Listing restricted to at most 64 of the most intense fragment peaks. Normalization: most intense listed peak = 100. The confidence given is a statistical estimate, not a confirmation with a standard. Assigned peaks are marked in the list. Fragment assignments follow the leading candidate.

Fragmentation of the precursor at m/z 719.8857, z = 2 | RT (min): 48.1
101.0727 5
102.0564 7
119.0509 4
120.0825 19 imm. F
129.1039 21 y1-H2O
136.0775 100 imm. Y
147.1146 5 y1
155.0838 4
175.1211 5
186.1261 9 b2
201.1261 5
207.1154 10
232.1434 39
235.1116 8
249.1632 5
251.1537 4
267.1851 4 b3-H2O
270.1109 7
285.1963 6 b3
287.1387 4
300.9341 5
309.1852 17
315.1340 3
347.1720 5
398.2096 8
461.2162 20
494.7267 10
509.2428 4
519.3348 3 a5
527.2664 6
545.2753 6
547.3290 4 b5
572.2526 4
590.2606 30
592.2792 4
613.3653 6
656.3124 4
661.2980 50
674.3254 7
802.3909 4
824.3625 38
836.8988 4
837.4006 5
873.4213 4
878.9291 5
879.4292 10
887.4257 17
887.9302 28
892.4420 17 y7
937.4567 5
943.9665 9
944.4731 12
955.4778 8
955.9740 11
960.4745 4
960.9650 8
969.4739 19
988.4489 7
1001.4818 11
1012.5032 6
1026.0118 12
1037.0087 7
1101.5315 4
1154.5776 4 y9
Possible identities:
1. GKVYVPFWNSNK (confidence 90%)
PTMs: none
Calculated monoisotopic mass: 1437.7405 Da
Precursor error: +11.4 ppm
Bonds covered: 4 of 11
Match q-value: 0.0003
Observed mass: 1437.757 Da
Order not fixed by the main ion series: G1-K2, Y4-V5, P6-N11

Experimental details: Experimental condition: material: bacterial cells; medium: meat simulation medium; time: exponential growth phase. The proteins had been digested by trypsin. Precursors were fragmented using HCD; instrument: Q Exactive HF-X.